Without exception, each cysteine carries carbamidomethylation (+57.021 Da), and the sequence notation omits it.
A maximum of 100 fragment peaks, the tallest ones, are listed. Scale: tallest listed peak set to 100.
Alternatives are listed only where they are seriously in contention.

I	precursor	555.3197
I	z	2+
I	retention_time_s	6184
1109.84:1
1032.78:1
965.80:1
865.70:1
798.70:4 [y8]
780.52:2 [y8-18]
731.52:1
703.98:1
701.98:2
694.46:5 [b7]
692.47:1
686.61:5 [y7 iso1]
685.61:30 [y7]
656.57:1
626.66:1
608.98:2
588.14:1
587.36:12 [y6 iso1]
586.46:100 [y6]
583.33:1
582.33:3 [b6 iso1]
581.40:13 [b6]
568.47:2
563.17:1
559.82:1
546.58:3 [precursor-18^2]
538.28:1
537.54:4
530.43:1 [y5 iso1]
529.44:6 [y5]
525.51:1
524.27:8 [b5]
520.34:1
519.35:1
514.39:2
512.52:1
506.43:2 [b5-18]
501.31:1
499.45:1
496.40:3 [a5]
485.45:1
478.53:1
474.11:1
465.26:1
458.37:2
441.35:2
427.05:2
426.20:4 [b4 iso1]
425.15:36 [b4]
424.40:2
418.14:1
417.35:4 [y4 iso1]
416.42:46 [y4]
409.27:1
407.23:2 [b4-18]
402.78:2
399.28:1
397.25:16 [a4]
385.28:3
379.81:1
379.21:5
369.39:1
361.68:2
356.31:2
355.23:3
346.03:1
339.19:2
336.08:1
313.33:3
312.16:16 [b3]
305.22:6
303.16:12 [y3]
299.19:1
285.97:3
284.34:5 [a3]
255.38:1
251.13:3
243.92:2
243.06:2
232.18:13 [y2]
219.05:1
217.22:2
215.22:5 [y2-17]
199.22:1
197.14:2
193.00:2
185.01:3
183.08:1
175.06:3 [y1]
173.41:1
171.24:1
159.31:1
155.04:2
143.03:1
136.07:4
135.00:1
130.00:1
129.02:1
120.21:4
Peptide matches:
1) [Gln->pyro-Glu]-QAELVGLLAGR (prob. 0.99)
PTMs: cyclisation to pyroglutamate on the N-terminus; Molecular formula: C49H84N14O15; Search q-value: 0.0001; Neutral mass: 1108.625 Da; Order not shown by the fragments: Q1-E3

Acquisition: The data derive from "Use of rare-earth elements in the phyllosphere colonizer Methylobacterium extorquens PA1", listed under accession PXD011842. The sample was prepared from Methylorubrum extorquens PA1. Sample conditions: strain: PA1; material: bacterial cells. Protein cleavage by trypsin. Fragmentation was carried out by HCD, with Orbitrap Fusion as the instrument. MS2 resolution: low (0.5 m/z tolerance).